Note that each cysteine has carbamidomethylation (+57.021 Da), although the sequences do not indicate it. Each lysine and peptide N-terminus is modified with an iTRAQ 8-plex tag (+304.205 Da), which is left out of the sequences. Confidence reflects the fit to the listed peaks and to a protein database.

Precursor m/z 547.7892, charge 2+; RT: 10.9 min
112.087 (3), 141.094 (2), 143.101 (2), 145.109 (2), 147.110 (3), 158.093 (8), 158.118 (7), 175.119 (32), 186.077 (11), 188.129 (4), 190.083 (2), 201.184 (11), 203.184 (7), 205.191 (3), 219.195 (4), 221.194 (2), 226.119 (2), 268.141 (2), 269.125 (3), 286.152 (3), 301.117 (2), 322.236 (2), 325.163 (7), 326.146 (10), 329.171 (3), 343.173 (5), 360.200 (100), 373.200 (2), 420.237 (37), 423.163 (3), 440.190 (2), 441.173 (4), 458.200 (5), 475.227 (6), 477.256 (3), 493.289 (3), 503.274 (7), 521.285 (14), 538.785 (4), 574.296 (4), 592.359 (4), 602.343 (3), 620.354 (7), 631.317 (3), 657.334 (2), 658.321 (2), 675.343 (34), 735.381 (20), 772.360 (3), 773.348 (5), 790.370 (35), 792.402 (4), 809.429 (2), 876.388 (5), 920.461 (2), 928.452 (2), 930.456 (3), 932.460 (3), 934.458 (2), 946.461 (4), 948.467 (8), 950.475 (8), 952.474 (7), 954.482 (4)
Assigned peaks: 112.09 imm R-NH3 | 158.09 y1-NH3 | 175.12 y1 | 286.15 y2-NH3 | 301.12 internal-DGQ | 329.17 y6-H2O++ | 343.17 y3-NH3 | 360.20 y3 | 420.24 b1 | 458.20 y4-NH3 | 475.23 y4 | 493.29 a2 | 503.27 b2-H2O | 521.29 b2 | 538.79 prec-H2O++ | 574.30 y5 | 592.36 a3 | 602.34 b3-H2O | 620.35 b3 | 657.33 y6-H2O | 658.32 y6-NH3 | 675.34 y6 | 735.38 b4 | 792.40 b5 | 920.46 b6
Proposed peptide: DTVDGQR
Match confidence: high, 99%
Bonds covered: 6 of 6
Residues whose order the peaks leave open: none

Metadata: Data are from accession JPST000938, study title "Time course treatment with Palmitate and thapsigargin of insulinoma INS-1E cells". The sample analysed here came from Rattus rattus. Recorded for this sample: material: INS-1E insulinoma cells; strain: INS-1E. The digestion used trypsin. MS/MS on LTQ Orbitrap Velos, fragmentation by HCD.